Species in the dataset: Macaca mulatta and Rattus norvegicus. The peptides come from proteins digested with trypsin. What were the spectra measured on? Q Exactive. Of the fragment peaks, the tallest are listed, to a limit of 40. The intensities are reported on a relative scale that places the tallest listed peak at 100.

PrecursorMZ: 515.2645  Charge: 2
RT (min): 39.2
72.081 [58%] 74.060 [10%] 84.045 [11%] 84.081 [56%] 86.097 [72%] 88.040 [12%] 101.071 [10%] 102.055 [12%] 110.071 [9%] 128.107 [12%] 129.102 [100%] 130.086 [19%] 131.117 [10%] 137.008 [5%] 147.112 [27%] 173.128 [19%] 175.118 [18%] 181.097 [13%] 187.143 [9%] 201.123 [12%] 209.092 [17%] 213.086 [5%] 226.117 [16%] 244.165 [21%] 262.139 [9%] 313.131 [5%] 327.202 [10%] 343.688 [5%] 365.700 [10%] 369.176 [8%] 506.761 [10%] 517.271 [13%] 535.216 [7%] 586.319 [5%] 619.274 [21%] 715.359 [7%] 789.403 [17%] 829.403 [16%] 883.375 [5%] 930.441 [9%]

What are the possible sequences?
VTNEDNLPK (very high, 99%)

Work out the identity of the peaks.
72.081 (imm. V), 74.060 (imm. T), 84.045 (imm. E-H2O), 84.081 (imm. K-NH3), 86.097 (imm. L/I), 88.040 (imm. D), 102.055 (imm. E), 129.102 (y1-H2O), 130.086 (y1-NH3), 147.112 (y1), 173.128 (a2), 201.123 (b2), 244.165 (y2), 586.319 (y5), 715.359 (y6), 829.403 (y7)

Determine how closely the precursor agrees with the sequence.
That is an error of +0.6 ppm, since the calculated m/z is 515.2642.

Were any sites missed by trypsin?
No, none.

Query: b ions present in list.
b2.

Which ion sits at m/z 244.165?
The signal at m/z 244.165 corresponds to y2, namely the last 2 residues (PK), charge 1+.